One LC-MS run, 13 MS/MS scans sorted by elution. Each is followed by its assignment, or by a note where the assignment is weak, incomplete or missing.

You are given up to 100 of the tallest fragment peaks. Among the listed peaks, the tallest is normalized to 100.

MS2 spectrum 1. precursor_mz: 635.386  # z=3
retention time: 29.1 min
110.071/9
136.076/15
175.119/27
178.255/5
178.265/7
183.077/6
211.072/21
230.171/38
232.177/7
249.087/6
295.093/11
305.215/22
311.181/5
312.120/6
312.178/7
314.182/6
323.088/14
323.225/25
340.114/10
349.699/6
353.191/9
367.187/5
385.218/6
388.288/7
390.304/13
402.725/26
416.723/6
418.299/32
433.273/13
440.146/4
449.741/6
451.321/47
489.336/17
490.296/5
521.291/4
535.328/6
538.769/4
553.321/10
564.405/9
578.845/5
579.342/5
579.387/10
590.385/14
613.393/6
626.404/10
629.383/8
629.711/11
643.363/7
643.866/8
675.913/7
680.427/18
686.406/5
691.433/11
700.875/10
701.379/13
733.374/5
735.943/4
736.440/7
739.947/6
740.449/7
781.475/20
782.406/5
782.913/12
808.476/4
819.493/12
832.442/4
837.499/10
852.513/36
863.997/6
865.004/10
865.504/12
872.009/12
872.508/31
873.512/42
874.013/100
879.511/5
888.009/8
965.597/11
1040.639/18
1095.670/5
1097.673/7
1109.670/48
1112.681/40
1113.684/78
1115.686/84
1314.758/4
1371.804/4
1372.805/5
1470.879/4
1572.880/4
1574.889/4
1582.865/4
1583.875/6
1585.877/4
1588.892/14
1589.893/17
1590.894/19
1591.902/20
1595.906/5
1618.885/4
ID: [TMTpro]-QVGSLK[TMTpro]EQHLR selected as M+1 - 0.70
Measured neutral mass: 1903.136 Da (M+1 peak)
Identified fragments: 175.119 [y1], 305.215 [cleaved tag], 433.273 [b1], 553.321 [y4], 110.071 [immonium H], 740.449 [b8++ 13C], 675.913 [b7++], 736.440 [y10++ 13C], 739.947 [b8++], 686.406 [y9++], 1372.805 [y9 13C], 1371.804 [y9], 735.943 [y10++], 808.476 [b9++], 1470.879 [y10]

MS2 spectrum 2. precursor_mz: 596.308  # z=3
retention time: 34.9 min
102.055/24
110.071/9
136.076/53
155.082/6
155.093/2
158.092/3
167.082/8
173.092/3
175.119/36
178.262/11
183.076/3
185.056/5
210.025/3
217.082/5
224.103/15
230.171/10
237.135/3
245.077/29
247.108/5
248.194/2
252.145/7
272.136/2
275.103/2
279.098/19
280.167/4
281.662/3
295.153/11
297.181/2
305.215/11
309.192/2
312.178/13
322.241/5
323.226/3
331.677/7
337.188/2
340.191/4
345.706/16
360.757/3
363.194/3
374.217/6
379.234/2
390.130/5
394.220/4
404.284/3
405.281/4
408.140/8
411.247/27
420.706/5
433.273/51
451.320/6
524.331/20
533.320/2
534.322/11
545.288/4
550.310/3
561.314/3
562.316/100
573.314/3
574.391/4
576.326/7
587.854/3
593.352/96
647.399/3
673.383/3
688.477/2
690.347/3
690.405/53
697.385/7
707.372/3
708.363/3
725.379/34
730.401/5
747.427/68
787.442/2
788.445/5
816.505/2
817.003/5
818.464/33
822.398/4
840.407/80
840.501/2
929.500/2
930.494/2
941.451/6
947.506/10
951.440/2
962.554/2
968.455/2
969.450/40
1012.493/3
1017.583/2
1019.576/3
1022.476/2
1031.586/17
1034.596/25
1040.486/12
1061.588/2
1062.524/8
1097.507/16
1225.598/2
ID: [TMTpro]-QEYDEAGPS[Dehydrated]IVHR - 0.90
Elemental formula: C72[13C]7H120N20[15N]2O25; Explained intensity: 83%; Measured neutral mass: 1785.902 Da
Identified fragments: 562.316 [b2], 593.352 [y5], 840.407 [b4], 747.427 [y7], 136.076 [immonium Y], 690.405 [y6], 433.273 [b1], 969.450 [b5], 175.119 [y1], 725.379 [b3], 818.464 [y8], 245.077 [int DE], 411.247 [y3], 102.055 [immonium E], 524.331 [y4], 279.098 [int YD], 1097.507 [b7], 345.706 [y6++], 224.103 [int GPS[Dehydrated]], 312.178 [y2], 1040.486 [b6], 534.322 [a2], 295.153 [y2-NH3], 305.215 [cleaved tag], 947.506 [y9], 110.071 [immonium H], 167.082 [int PS[Dehydrated]], 408.140 [int EYD], 1062.524 [y10], 697.385 [a3], 576.326 [y5-NH3], 941.451 [a5], 374.217 [y7++], 155.082 [int GP], 730.401 [y7-NH3], 390.130 [int EYD-H2O], 217.082 [int DE-CO], 280.167 [int PS[Dehydrated]I], 545.288 [b2-NH3], 394.220 [y3-NH3], 405.281 [a1], 822.398 [b4-H2O], 237.135 [int VH], 673.383 [y6-NH3], 158.092 [y1-NH3], 707.372 [b3-H2O], 1012.493 [a6], 951.440 [b5-H2O], 929.500 [y9-H2O], 337.188 [int GPS[Dehydrated]I], 1022.476 [b6-H2O], 297.181 [y5++], 1225.598 [y11], 379.234 [int PS[Dehydrated]IV]

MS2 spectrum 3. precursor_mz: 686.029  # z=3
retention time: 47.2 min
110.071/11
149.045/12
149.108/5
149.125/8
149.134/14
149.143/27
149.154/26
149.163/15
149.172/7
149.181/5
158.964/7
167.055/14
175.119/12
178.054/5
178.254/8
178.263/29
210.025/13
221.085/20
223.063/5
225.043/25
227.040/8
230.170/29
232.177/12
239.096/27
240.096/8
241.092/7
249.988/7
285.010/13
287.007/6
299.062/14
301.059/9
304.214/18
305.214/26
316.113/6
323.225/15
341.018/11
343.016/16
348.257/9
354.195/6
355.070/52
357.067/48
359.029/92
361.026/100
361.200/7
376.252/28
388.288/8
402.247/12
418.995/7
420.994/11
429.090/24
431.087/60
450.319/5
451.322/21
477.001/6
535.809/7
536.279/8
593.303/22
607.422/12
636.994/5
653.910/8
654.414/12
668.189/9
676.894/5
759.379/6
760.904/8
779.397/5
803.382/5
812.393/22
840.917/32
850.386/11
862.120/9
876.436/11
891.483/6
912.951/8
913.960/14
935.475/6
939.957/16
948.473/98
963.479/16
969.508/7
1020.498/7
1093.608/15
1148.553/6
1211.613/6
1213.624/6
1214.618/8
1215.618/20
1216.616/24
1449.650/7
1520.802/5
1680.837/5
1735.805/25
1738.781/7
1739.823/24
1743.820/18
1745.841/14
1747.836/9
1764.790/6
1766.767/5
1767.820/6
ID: [TMTpro]-AC[Carbamidomethyl]GPC[Carbamidomethyl]IGQWDRK[TMTpro] - 0.99
Elemental formula: C76[13C]14H144N22[15N]4O24S2; Explained intensity: 17%; Measured neutral mass: 2055.065 Da
Identified fragments: 840.917 [y11++], 376.252 [b1], 305.214 [cleaved tag], 593.303 [b3], 451.322 [y1], 304.214 [y2++], 963.479 [b6], 1093.608 [y6], 607.422 [y2], 850.386 [b5], 348.257 [a1], 760.904 [y10++], 536.279 [b2], 1020.498 [b7], 1449.650 [b10], 935.475 [a6], 1148.553 [b8], 1680.837 [y11], 803.382 [b11++], 1520.802 [y10]

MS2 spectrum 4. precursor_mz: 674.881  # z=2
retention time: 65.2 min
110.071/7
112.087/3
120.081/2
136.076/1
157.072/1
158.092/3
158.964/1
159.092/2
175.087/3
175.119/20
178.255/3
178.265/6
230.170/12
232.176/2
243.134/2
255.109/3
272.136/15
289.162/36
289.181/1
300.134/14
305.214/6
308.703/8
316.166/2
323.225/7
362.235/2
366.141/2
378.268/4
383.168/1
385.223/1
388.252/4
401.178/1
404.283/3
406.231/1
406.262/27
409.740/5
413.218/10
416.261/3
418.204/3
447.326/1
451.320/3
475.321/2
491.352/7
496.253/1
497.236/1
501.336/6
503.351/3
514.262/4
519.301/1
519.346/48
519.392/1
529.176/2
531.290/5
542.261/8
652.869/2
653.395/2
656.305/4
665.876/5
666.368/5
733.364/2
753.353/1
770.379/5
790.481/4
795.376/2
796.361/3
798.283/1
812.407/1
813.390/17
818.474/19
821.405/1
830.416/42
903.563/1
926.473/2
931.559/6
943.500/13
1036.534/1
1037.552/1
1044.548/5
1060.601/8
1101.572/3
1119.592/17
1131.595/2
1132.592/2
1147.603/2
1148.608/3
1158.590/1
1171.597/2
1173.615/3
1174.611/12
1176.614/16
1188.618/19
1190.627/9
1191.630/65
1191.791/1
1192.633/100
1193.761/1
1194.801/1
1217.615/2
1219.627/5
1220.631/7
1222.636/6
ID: [TMTpro]-TIPW[Oxidation]LENR - 0.90
Elemental formula: C55[13C]7H98N14[15N]2O17; Explained intensity: 45%; Measured neutral mass: 1347.747 Da
Identified fragments: 519.346 [b2], 830.416 [y6], 289.162 [y2], 406.262 [b1], 175.119 [y1], 818.474 [b4], 813.390 [y6-NH3], 272.136 [y2-NH3], 943.500 [y7], 413.218 [int IPW[Oxidation]], 542.261 [int PW[Oxidation]LE], 1060.601 [b6], 491.352 [a2], 501.336 [b2-H2O], 931.559 [b5], 305.214 [cleaved tag], 531.290 [y4], 666.368 [parent-NH3++], 665.876 [parent-H2O++], 790.481 [a4], 514.262 [y4-NH3], 656.305 [int PW[Oxidation]LEN], 378.268 [a1], 418.204 [y3], 158.092 [y1-NH3], 112.087 [immonium R-NH3], 159.092 [immonium W], 733.364 [y5], 926.473 [y7-NH3], 903.563 [a5], 812.407 [y6-H2O], 401.178 [y3-NH3]

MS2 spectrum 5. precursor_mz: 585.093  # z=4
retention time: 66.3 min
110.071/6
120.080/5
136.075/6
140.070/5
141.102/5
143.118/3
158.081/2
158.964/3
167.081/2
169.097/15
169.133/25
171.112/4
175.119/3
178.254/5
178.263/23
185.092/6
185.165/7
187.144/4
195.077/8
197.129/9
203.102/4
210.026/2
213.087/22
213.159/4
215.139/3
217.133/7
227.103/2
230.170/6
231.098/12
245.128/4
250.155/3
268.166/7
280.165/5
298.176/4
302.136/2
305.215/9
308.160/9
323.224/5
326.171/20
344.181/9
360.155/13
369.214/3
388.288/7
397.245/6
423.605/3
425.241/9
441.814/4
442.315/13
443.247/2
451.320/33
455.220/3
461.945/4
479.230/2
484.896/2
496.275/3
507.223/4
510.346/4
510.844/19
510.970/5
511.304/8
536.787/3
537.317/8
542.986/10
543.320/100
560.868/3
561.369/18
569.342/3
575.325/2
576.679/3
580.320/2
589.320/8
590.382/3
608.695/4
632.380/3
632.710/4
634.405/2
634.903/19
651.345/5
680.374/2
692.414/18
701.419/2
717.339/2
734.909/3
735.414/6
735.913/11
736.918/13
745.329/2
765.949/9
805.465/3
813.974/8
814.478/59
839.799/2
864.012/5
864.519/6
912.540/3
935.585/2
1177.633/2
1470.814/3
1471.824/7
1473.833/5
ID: ETIVAPVPFDFTHK[TMTpro]K[TMTpro] - 0.99
Elemental formula: C98[13C]14H175N21[15N]4O28; Explained intensity: 68%; Measured neutral mass: 2336.343 Da
Identified fragments: 543.320 [y8+++], 814.478 [y8++], 451.320 [y1], 169.133 [int PV-CO], 213.087 [b2-H2O], 326.171 [b3-H2O], 510.844 [y3++], 634.903 [y5++], 692.414 [y6++], 561.369 [y4++], 169.097 [int AP], 360.155 [int PFD], 442.315 [y2++], 231.098 [b2], 197.129 [int PV], 344.181 [b3], 765.949 [y7++], 305.215 [cleaved tag], 425.241 [b4-H2O], 511.304 [y7+++ 13C], 217.133 [int PF-CO], 268.166 [int VAP], 185.165 [int IV-CO], 110.071 [immonium H], 864.519 [y9++ 13C], 510.970 [y7+++], 120.080 [immonium F], 864.012 [y9++], 141.102 [int AP-CO], 203.102 [a2], 171.112 [int VA], 245.128 [int PF], 507.223 [int PFDF], 187.144 [int TI-CO], 461.945 [y6+++], 608.695 [y10+++], 213.159 [int IV], 632.710 [y11+++ 13C], 496.275 [b5-H2O], 423.605 [y5+++], 215.139 [int TI], 805.465 [y8-H2O++], 912.540 [y10++], 143.118 [int VA-CO], 632.380 [y11+++], 745.329 [int PFDFTH], 443.247 [b4]

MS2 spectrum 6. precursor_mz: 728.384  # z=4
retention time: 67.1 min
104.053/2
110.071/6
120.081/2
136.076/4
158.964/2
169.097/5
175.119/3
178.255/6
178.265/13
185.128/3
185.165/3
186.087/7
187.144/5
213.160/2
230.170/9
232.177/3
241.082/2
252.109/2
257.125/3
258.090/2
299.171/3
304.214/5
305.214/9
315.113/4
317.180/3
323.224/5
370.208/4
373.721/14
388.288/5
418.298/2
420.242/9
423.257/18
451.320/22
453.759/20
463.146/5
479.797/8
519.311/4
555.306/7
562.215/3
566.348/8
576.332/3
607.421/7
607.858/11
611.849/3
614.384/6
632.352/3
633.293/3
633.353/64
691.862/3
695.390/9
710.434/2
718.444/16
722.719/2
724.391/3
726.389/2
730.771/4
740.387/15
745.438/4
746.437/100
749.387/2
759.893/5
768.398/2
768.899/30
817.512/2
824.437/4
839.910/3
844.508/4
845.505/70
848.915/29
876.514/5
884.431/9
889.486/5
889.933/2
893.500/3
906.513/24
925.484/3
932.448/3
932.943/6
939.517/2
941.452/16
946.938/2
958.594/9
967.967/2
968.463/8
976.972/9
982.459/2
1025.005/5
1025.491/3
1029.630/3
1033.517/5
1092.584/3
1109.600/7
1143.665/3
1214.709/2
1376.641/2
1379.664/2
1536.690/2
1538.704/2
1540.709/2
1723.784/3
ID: [TMTpro]-DVGGIVLANAC[Carbamidomethyl]GPC[Carbamidomethyl]IGQW[Oxidation]DRK[TMTpro] - 0.70
Measured neutral mass: 2909.507 Da
Identified fragments: 746.437 [b5], 845.505 [b6], 633.353 [b4], 768.899 [y10++], 848.915 [y11++], 906.513 [y4-H2O], 451.320 [y1], 453.759 [y4-H2O++], 941.452 [y13++], 718.444 [a5], 740.387 [y9++], 884.431 [y12++], 976.972 [y14++], 305.214 [cleaved tag], 420.242 [b1], 958.594 [b7], 968.463 [y14-NH3++], 607.421 [y2], 555.306 [y6++], 1109.600 [y6], 186.087 [int AN], 932.943 [y13-NH3++], 304.214 [y2++], 1033.517 [y15++], 759.893 [y10-H2O++], 1025.005 [y15-NH3++], 519.311 [b2], 370.208 [int LANA], 315.113 [int C[Carbamidomethyl]GP], 611.849 [y7++], 299.171 [int LAN], 932.448 [y13-H2O++], 576.332 [b3], 839.910 [y11-H2O++], 185.165 [int IV-CO], 691.862 [y8++], 257.125 [int ANA], 1029.630 [b8], 1092.584 [y6-NH3], 185.128 [int LA], 1143.665 [b9], 817.512 [a6], 213.160 [int IV], 967.967 [y14-H2O++], 258.090 [int PC[Carbamidomethyl]], 1214.709 [b10]

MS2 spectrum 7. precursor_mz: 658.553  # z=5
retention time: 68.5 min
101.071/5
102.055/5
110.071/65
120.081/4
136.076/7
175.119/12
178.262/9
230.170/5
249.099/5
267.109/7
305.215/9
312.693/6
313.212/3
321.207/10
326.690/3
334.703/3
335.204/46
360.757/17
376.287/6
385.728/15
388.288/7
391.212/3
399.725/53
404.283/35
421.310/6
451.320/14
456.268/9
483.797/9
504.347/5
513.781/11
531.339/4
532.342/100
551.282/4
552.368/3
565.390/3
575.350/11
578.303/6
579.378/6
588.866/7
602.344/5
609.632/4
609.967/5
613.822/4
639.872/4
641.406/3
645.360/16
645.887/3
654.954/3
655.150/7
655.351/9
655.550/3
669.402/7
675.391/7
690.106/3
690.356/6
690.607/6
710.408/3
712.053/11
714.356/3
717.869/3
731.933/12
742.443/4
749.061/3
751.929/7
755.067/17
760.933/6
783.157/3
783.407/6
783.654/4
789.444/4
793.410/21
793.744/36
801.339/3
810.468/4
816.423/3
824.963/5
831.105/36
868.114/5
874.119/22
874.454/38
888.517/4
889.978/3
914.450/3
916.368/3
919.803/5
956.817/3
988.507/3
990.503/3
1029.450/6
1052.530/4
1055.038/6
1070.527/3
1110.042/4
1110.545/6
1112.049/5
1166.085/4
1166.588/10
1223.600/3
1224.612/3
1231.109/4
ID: [TMTpro]-VQHELDEAEERADIAESQVN[Deamidated]K[TMTpro]LR - 0.90; or [TMTpro]-VQHELDEAEERADIAESQ[Deamidated]VNK[TMTpro]LR - 0.10
The fragments leave the site open.
Elemental formula: C127[13C]14H232N36[15N]4O49; Explained intensity: 71%; Measured neutral mass: 3287.729 Da
Identified fragments under the best match: 532.342 [b2], 110.071 [immonium H], 399.725 [b4++], 335.204 [b3++], 874.454 [y20+++ 13C], 793.744 [y18+++ 13C], 831.105 [y19+++], 404.283 [b1], 874.119 [y20+++], 793.410 [y18+++], 360.757 [y3++], 755.067 [y17+++], 645.360 [y14+++], 731.933 [y10++], 175.119 [y1], 712.053 [y16+++], 575.350 [y7++], 513.781 [b6++], 305.215 [cleaved tag], 655.351 [parent-NH3^5 13C], 456.268 [b5++], 655.150 [parent-NH3^5], 669.402 [b3], 675.391 [y9++], 267.109 [int HE], 578.303 [b7++], 376.287 [a1], 602.344 [y13+++], 504.347 [a2], 609.967 [b13+++ 13C], 101.071 [immonium Q], 919.803 [y21+++], 102.055 [immonium E], 249.099 [int HE-H2O], 824.963 [y12++], 613.822 [b8++], 609.632 [b13+++], 789.444 [y11++], 639.872 [y8++], 655.550 [parent-NH3^5 13C2], 391.212 [b4-NH3++], 326.690 [b3-NH3++], 641.406 [a3], 654.954 [parent-H2O^5], 1070.527 [b16++]

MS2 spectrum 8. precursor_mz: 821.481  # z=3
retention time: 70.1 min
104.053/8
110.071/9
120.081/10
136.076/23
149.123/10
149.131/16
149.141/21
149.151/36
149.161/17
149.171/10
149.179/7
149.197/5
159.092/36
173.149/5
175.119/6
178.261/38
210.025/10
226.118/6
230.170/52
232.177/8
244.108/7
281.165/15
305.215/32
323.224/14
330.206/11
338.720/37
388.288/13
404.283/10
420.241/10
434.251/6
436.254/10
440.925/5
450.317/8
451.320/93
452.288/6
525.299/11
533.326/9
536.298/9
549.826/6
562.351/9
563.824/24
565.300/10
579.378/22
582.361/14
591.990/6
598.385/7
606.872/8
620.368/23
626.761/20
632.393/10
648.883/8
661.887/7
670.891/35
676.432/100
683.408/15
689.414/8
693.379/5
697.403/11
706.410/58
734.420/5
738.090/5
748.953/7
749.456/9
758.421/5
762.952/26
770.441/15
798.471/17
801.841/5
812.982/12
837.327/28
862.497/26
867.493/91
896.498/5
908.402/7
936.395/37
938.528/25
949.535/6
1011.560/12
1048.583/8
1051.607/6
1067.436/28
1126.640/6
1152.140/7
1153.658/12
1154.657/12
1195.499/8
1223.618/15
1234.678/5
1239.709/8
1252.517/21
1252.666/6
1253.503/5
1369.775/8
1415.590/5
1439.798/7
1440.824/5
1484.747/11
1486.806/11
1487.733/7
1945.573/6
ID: [TMTpro]-MQ[Deamidated]K[TMTpro]EITALAPSTMK[TMTpro] - 0.99
Elemental formula: C90[13C]21H191N19[15N]6O31S2; Explained intensity: 33%; Measured neutral mass: 2461.421 Da
Identified fragments: 451.320 [y1], 867.493 [y5], 706.410 [b7++], 670.891 [b6++], 305.215 [cleaved tag], 762.952 [b8++], 938.528 [y6], 563.824 [b4++], 620.368 [b5++], 798.471 [b9++], 770.441 [y4], 683.408 [y3], 582.361 [y2], 697.403 [b7-H2O++], 436.254 [b1], 565.300 [b2], 104.053 [immonium M], 661.887 [b6-H2O++], 1126.640 [b4], 1051.607 [y7], 434.251 [y5++]

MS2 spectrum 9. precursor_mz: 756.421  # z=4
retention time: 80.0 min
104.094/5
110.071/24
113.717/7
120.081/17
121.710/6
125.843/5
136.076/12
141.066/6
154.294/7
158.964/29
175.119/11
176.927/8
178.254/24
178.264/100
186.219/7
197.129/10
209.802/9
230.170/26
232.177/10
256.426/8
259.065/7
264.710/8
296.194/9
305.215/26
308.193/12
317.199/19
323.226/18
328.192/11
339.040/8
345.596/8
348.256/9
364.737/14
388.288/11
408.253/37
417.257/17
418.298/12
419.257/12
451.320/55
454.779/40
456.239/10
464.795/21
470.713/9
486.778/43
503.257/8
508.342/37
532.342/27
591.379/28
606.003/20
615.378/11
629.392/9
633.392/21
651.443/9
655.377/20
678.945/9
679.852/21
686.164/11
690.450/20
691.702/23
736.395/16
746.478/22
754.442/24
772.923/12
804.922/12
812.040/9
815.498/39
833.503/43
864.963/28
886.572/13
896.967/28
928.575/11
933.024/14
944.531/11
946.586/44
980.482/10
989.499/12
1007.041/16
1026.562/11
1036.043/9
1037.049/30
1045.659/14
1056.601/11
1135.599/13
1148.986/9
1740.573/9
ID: [TMTpro]-NITLSLVANPSHLEAADPVVM[Oxidation]GK[TMTpro] with a sodium ion in place of a proton (+21.982 Da) (unlocalised) - 0.90
Measured neutral mass: 3021.655 Da
Identified fragments: 451.320 [y1], 946.586 [b6], 833.503 [b5], 815.498 [b5-H2O], 508.342 [y2], 1037.049 [b17++], 591.379 [y3-CH4SO], 864.963 [y14-CH4SO++], 896.967 [y14++], 532.342 [b2], 305.215 [cleaved tag], 110.071 [immonium H], 754.442 [y4], 746.478 [b4], 679.852 [y10++], 633.392 [b3], 690.450 [y4-CH4SO], 655.377 [y3], 736.395 [y11++], 1045.659 [b7], 933.024 [b15++], 886.572 [y6-CH4SO], 772.923 [y12-CH4SO++], 419.257 [b1], 989.499 [y16++], 804.922 [y12++], 928.575 [b6-H2O], 615.378 [b3-H2O], 328.192 [y3++], 296.194 [y3-CH4SO++]

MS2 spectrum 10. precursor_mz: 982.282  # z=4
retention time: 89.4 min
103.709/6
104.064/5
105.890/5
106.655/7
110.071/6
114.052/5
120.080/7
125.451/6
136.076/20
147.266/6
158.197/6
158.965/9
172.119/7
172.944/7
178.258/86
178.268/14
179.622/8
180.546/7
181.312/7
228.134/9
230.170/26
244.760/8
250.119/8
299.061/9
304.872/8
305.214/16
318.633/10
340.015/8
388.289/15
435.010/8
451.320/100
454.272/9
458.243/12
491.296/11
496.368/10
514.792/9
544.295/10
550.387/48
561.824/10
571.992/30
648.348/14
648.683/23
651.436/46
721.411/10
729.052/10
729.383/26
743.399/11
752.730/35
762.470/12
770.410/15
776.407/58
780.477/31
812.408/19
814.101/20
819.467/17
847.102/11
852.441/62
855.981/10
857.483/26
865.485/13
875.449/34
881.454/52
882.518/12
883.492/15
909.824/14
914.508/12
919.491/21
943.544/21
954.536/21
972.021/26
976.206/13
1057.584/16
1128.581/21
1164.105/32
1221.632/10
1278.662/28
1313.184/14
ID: [TMTpro]-FRIEMNK[TMTpro]ADNDAGNAAIDSLLNYETVK[TMTpro] selected as M+1 - 0.95
Elemental formula: C153[13C]21H281N39[15N]6O54S; Explained intensity: 56%; Measured neutral mass: 3925.099 Da (M+1 peak)
Identified fragments: 451.320 [y1], 852.441 [b18+++], 776.407 [b16+++], 881.454 [b19+++], 550.387 [y2], 651.436 [y3], 752.730 [b15+++], 1164.105 [b16++], 780.477 [y4], 571.992 [b9+++], 857.483 [b9++], 729.383 [b14+++ 13C], 972.021 [b11++], 648.683 [b11+++ 13C], 919.491 [y14-NH3++], 1128.581 [b15++], 943.544 [y5], 814.101 [b17+++], 136.076 [immonium Y], 1057.584 [y6], 305.214 [cleaved tag], 648.348 [b11+++], 914.508 [b10++], 762.470 [y4-H2O], 729.052 [b14+++], 228.134 [int LN], 120.080 [immonium F]

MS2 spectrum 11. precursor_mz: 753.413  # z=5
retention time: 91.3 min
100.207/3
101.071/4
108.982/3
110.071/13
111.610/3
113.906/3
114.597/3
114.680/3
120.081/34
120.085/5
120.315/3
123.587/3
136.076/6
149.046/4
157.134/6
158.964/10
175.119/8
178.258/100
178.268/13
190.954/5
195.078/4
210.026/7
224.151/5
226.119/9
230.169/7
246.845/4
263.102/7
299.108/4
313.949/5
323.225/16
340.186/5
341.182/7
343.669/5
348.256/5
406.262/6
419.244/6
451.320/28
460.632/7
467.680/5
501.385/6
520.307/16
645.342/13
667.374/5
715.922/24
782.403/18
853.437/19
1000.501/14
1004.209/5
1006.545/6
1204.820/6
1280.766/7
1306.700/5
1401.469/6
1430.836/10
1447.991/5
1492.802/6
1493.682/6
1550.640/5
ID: [TMTpro]-TNFDAFPDK[TMTpro]VAIQLNDTHPSLAIPELMR selected as M+1 - 0.85
Elemental formula: C157[13C]14H271N39[15N]4O49S; Explained intensity: 29%; Measured neutral mass: 3762.029 Da (M+1 peak)
Identified fragments: 120.081 [immonium F], 853.437 [b5], 782.403 [b4], 520.307 [b2], 1000.501 [b6], 645.342 [y5], 110.071 [immonium H], 175.119 [y1], 419.244 [y3], 406.262 [b1], 667.374 [b3], 340.186 [int IPE], 101.071 [immonium Q]

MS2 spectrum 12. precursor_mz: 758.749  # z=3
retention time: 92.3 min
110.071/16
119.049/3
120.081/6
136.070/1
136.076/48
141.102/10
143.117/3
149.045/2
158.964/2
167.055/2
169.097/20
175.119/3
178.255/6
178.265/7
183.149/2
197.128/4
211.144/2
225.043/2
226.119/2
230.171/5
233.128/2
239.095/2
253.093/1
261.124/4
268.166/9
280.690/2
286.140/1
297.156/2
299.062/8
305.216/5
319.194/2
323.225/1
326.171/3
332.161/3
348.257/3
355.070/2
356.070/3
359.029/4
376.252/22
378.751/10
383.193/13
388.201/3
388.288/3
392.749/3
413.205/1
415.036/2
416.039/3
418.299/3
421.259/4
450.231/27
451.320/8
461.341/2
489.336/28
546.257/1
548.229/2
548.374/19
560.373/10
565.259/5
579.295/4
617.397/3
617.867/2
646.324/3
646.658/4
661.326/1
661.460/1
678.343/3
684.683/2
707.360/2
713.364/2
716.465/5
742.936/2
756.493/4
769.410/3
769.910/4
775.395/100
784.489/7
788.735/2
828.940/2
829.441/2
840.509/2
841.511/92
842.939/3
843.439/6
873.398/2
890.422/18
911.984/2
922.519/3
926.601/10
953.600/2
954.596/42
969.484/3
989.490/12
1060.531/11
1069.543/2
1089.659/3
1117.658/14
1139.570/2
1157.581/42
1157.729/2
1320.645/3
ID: [TMTpro]-AIAE[Dehydrated]LGIYPAVDPLDSTSR - 0.90
Elemental formula: C96[13C]7H165N23[15N]2O32; Explained intensity: 75%; Measured neutral mass: 2273.225 Da
Identified fragments: 775.395 [y7], 841.511 [b6], 136.076 [immonium Y], 1157.581 [y11], 954.596 [b7], 489.336 [b2], 450.231 [y4], 376.252 [b1], 169.097 [int PA], 890.422 [y8], 1117.658 [b8], 383.193 [int PAVD], 989.490 [y9], 1060.531 [y10], 141.102 [int PA-CO], 560.373 [b3], 926.601 [a7], 268.166 [int PAV], 784.489 [b5], 565.259 [y5], 305.216 [cleaved tag], 756.493 [a5], 579.295 [y11++], 261.124 [int YP], 332.161 [int YPA], 326.171 [int DPL], 175.119 [y1], 1320.645 [y12], 678.343 [y6], 1089.659 [a8], 388.201 [y7++], 348.257 [a1], 461.341 [a2], 183.149 [int PL-CO], 873.398 [y8-NH3], 1139.570 [y11-H2O], 233.128 [int YP-CO], 548.229 [y5-NH3], 211.144 [int PL], 413.205 [int PLDS], 286.140 [int AVD]

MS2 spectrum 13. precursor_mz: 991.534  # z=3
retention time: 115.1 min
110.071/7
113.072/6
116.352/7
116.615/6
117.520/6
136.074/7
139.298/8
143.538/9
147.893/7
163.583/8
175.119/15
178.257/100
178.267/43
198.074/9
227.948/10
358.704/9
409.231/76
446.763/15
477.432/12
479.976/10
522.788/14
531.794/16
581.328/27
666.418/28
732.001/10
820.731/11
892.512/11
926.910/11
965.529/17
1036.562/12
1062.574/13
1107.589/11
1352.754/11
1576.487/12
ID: [TMTpro]-FITPESTVMLLEAQAATGGIIDPHR selected as M+1 - 0.80; or [TMTpro]-FITPESTVMLLEAQ[Deamidated]AATGGIIDPHR - 0.05
Deamidation and a 13C precursor both add about 1 Da.
Measured neutral mass: 2971.580 Da (M+1 peak)
Identified fragments under the best match: 409.231 [y3], 666.418 [b3], 965.529 [y9], 175.119 [y1], 1062.574 [b7-H2O], 1036.562 [y10], 892.512 [b5], 1107.589 [y11], 110.071 [immonium H]

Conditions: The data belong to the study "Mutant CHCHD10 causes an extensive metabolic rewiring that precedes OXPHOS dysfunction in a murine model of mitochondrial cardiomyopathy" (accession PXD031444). The sample derives from Mus musculus. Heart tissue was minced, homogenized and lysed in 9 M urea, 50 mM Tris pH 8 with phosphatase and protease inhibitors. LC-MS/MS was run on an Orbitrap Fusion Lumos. Conditions of this sample: material: heart. Digestion enzyme: trypsin. The instrument was Orbitrap Fusion Lumos, and the fragmentation method was HCD.